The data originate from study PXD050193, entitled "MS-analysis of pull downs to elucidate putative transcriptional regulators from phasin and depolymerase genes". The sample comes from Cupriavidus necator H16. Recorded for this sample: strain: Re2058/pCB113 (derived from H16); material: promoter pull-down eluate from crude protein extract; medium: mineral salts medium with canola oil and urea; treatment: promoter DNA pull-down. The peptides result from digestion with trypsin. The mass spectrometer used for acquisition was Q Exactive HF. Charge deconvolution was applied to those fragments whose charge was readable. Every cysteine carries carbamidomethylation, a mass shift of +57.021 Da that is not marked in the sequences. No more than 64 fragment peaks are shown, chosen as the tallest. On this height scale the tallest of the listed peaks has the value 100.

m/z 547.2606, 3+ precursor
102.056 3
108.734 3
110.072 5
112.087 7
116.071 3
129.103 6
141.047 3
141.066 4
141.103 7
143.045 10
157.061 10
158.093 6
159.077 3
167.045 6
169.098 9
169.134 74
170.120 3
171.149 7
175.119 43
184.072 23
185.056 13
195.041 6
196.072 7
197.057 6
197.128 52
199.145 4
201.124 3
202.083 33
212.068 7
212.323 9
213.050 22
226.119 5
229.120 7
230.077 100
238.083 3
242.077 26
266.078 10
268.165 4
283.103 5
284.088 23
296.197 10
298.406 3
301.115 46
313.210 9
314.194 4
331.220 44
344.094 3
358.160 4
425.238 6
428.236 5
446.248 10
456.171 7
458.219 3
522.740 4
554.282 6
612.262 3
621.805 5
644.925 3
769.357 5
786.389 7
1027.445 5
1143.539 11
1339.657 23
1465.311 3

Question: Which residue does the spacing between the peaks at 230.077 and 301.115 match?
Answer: Observed difference: 71.038. Matching residue: alanine (A). Residue mass: 71.037.

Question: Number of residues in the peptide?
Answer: 14 residues long.

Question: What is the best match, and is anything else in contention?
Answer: {"NDAPVVEEPQDDRR": 0.99}

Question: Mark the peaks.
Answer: 102.056 is Imm-E, 112.087 is Imm-R-NH3, 141.103 is internal-AP-CO, 158.093 is y1-NH3, 169.098 is internal-AP, 169.134 is internal-PV-CO, 171.149 is internal-VV-CO, 175.119 is y1, 197.128 is internal-PV, 199.145 is internal-VV, 201.124 is internal-VE-CO, 202.083 is a2, 212.068 is b2-H2O, 213.050 is b2-NH3, 226.119 is internal-PQ, 229.120 is internal-VE, 230.077 is b2, 268.165 is internal-APV, 283.103 is b3-H2O, 284.088 is b3-NH3, 296.197 is internal-PVV, 301.115 is b3, 313.210 is y2-H2O, 314.194 is y2-NH3, 331.220 is y2, 358.160 is internal-VEE, 425.238 is internal-PVVE, 428.236 is y3-H2O, 446.248 is y3, 456.171 is internal-PQDD, 458.219 is y7^2, 522.740 is y8^2, 554.282 is internal-PVVEE, 621.805 is y10^2, 769.357 is y6-NH3, 786.389 is y6, 1027.445 is y8-NH3, 1143.539 is y9, 1339.657 is y11

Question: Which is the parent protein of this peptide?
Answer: Small ribosomal subunit protein uS3 (rpsC, Q0K625), residues 211 to 224.

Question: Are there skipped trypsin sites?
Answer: The number of missed sites is 1: after R13.